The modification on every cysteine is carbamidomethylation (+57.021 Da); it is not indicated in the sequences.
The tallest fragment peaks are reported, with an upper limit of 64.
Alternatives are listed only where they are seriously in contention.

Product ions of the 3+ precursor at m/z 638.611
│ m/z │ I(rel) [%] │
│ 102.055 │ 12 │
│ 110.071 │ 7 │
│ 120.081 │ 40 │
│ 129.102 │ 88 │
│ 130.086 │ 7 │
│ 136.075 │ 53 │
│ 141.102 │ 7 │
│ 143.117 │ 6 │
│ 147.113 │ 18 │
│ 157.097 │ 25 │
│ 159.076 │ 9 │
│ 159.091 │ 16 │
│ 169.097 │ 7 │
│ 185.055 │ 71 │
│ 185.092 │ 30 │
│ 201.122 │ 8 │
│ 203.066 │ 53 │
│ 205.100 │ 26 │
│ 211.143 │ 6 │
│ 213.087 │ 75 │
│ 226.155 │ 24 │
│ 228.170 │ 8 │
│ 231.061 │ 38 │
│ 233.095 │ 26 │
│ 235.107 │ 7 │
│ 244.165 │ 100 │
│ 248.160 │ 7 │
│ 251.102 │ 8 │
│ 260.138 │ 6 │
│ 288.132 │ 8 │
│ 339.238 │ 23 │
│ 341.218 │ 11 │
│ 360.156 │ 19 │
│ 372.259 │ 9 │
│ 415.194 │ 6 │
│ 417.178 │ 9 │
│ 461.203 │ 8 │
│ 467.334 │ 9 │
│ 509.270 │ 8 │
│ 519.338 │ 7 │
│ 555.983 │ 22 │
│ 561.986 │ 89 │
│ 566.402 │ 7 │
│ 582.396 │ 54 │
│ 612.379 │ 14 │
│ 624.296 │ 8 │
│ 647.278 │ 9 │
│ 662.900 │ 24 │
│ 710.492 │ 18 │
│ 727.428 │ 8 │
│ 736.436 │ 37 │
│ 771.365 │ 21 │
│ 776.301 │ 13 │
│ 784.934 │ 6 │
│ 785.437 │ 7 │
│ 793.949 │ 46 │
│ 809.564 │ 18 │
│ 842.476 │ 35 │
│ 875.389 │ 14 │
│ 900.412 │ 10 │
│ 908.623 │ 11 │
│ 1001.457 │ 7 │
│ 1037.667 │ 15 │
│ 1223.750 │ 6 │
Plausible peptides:
* TMISDSDYTEFDNFTK	0.99
Formula: C83H120N18O32S | Calculated mass: 1912.8037 Da | Cleavages seen: 8 of 15 | Order not fixed by the main ion series: T1-M2, I3-Y8, N13-F14
Annotation: y1 +K (147.113), y2 +T (248.160), y4 +NF (509.270), y5 +D (624.296), y6 +F (771.365), y7 +E (900.412), y8 +T (1001.457), b2 +TM (233.095), y1-H2O (129.102), y1-NH3 (130.086), y13-NH3++ (776.301), a2 (205.100), imm. E (102.055), imm. F (120.081), imm. Y (136.075)
Looks chimeric with: DDPDFTWEVVKPLKPK/3 at m/z 638.67, with b2 (231.061), y2 (244.165), y3 (372.259), y5 (582.396), y6 (710.492), y7 (809.564), y8 (908.623), y9 (1037.667), y10 (1223.750)

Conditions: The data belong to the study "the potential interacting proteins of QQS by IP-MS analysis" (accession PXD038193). The sample analysed here came from Arabidopsis thaliana. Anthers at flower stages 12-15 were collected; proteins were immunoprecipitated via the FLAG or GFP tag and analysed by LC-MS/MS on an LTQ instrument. Experimental condition: material: anthers; time: flower stage 12-15; genotype: QQS overexpression (35S:QQS-GFP); extract: anti-GFP immunoprecipitation. Digestion protease: trypsin. Fragmentation: HCD; instrument: LTQ.